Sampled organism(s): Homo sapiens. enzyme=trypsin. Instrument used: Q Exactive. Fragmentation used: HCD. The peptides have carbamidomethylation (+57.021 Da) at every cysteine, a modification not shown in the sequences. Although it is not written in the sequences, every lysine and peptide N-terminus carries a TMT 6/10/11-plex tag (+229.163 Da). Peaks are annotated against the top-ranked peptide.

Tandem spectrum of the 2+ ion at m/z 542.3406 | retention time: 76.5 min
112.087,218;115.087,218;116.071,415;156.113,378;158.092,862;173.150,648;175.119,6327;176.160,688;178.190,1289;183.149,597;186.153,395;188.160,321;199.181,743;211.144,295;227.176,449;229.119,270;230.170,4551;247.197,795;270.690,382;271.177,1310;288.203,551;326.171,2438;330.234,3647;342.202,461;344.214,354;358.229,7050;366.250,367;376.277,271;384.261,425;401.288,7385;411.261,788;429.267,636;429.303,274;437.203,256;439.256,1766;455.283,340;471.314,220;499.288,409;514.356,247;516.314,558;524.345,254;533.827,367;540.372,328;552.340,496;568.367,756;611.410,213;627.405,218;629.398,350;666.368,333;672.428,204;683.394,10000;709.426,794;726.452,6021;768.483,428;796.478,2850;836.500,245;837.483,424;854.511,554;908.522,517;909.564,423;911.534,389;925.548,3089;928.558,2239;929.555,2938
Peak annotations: y1 = 175.12 | y2 = 288.20 | y3 = 401.29 | y4 = 516.31 | y5 = 629.40 | y6 = 726.45 | b1 = 358.23 | b2 = 455.28 | b3 = 568.37 | b4 = 683.39 | b5 = 796.48 | b6 = 909.56 | y1-NH3 = 158.09 | y2-NH3 = 271.18 | y3-NH3 = 384.26 | y4-NH3 = 499.29 | y6-NH3 = 709.43 | b4-NH3 = 666.37 | a1 = 330.23 | a3 = 540.37 | a5 = 768.48 | parent-NH3^2+ = 533.83 | PL-CO internal = 183.15 | LI-CO internal = 199.18 | PL internal = 211.14 | LI internal = 227.18 | LD internal = 229.12 | PLD internal = 326.17 | LDL internal = 342.20 | PLDL internal = 439.26 | PLDLI internal = 552.34 | immonium R-NH3 = 112.09 | whole tag = 230.17
Peptide call: QPLDLIR
ID confidence: 95%
Mods: only the fixed ones
Molecular formula: C46[13C]4H87N12[15N]O13
Mass error: +1.4 ppm
Explained intensity: 76%
Bond coverage: 6 of 6
Observed mass: 1082.667 Da